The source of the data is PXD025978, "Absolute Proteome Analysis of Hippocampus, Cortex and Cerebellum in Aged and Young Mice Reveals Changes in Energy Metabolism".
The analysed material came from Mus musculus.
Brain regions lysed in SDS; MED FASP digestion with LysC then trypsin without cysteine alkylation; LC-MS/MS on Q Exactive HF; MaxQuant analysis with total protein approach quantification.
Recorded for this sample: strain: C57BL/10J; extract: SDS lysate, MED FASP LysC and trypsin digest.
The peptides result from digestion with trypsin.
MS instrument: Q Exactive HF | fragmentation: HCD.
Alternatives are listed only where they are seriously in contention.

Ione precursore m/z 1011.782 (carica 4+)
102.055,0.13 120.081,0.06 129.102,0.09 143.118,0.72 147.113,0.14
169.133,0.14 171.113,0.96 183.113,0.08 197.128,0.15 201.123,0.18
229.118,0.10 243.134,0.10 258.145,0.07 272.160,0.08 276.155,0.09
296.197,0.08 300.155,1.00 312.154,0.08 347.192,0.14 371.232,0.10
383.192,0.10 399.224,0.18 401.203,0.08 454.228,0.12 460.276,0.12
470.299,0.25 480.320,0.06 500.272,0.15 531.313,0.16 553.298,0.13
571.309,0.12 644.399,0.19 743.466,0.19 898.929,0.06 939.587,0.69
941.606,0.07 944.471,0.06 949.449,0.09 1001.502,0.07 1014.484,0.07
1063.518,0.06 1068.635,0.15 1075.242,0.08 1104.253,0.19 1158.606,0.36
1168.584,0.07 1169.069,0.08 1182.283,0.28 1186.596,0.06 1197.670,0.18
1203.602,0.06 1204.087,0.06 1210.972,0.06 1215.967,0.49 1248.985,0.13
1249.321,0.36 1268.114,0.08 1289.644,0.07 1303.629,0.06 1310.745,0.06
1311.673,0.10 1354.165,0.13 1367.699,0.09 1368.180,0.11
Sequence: GLEVTAYSPLGSSDRAWRHPDEPVLLEEPVVLALAEK
Probability correct: 99%
Other possibilities: -
Formula: C182H287N47O57
Monoisotopic mass: 4043.1004 Da
Explained intensity: 83%
From protein: Aldo-keto reductase family 1 member A1 (Akr1a1, Q9JII6)
Position in protein: 204-240
Order not shown by the fragments: G1-L2, P9-L25, P29-V30
Peak identities:
imm E	102.055
y1-H2O+	129.102
a2+	143.118
y1+	147.113
internal PV-CO	169.133
b2+	171.113
internal VT-H2O	183.113
internal PV	197.128
internal VT	201.123
internal EV	229.118
internal LE	243.134
y2-H2O+	258.145
a3+	272.160
y2+	276.155
internal PVV	296.197
b3+	300.155
y3+	347.192
a4+	371.232
b4+	399.224
internal EVTA	401.203
y4+	460.276
y9++	470.299
internal PVVLA	480.320
b5+	500.272
y5+	531.313
b6-H2O+	553.298
b6+	571.309
y6+	644.399
y7+	743.466
y9+	939.587
y10+	1068.635
y29+++	1075.242
y30+++	1104.253
y31+++	1158.606
y32+++	1182.283
y11+	1197.670
y33+++	1215.967
y34+++	1248.985
y34+++ isotope	1249.321
y12+	1310.745